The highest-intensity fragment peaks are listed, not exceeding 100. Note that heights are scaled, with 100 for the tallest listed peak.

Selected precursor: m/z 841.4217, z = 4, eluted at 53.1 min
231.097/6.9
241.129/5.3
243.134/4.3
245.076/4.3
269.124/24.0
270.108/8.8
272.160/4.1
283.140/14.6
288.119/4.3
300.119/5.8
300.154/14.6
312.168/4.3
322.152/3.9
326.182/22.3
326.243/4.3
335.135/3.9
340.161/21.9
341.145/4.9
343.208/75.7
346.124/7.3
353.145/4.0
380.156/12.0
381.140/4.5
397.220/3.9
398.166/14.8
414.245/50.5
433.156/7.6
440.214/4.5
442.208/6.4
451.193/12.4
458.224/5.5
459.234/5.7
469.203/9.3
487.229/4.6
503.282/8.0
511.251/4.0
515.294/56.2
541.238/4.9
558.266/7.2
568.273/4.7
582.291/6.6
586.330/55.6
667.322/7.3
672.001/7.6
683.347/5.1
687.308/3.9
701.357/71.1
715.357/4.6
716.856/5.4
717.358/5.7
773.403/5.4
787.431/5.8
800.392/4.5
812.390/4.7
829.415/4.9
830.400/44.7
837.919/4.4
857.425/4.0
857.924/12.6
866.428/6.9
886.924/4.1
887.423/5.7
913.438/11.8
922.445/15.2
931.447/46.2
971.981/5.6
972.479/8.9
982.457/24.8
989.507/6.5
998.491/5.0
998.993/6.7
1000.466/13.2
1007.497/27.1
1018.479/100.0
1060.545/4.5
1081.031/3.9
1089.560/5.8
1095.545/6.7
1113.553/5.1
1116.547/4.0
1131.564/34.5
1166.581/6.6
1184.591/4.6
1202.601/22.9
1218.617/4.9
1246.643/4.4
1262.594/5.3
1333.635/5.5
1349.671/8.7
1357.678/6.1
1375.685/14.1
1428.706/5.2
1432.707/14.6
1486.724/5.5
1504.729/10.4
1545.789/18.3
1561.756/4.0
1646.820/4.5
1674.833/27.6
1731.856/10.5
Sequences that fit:
  AVEGTQFESLRDVLEGPNAFAISTEDATAPAR (confident, 99%)
Modified residues: none; Chemical formula: C145H228N40O52; Monoisotopic mass: 3361.6426 Da; Error: +4.5 ppm; Matched intensity: 77%; Bond coverage: 20 of 31; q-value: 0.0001; Organism: Roseburia intestinalis; Observed mass: 3361.658 Da; Order not shown by the fragments: A1-E3, G4-T5, Q6-R11, P17-N18, P30-R32
Peak annotations: internal TE (231.097), internal LE (243.134), internal ED (245.076), internal GPN (269.124), internal EGT-H2O (270.108), a3+ (272.160), internal PNA (283.140), internal EGT (288.119), b3+ (300.154), y3-NH3+ (326.182), internal GPNA (340.161), y3+ (343.208), internal TED (346.124), y4-NH3+ (397.220), internal EGPN (398.166), y4+ (414.245), internal STED (433.156), b5-H2O+ (440.214), b5+ (458.224), y5+ (515.294), b6-H2O+ (568.273), y6+ (586.330), b12++ (667.322), y7-H2O+ (683.347), y7+ (701.357), b13++ (716.856), b13++ isotope (717.358), b14++ (773.403), y8-H2O+ (812.390), b15-NH3++ (829.415), y8+ (830.400), b15++ (837.919), b16-H2O++ (857.425), b16-NH3++ (857.924), b16++ (866.428), y9-H2O+ (913.438), y9+ (931.447), b18++ (971.981), b18++ isotope (972.479), b19-H2O++ (998.491), b19-NH3++ (998.993), y10-H2O+ (1000.466), b19++ (1007.497), y10+ (1018.479), b20++ (1081.031), y11-H2O+ (1113.553), b21++ (1116.547), y11+ (1131.564), y12-H2O+ (1184.591), y12+ (1202.601), b11+ (1218.617), b12+ (1333.635), y13+ (1349.671), b13+ (1432.707), b14+ (1545.789), b15+ (1674.833), b16+ (1731.856)

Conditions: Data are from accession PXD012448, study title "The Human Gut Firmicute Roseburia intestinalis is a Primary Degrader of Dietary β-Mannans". Taxonomy: Roseburia intestinalis L1-82. The sample: strain: L1-82; genome: PRJNA30005; medium: YCFA with 0.5% glucose; time: mid-exponential phase. The sample was digested using trypsin. The spectra come from Q Exactive, and fragmentation was by HCD.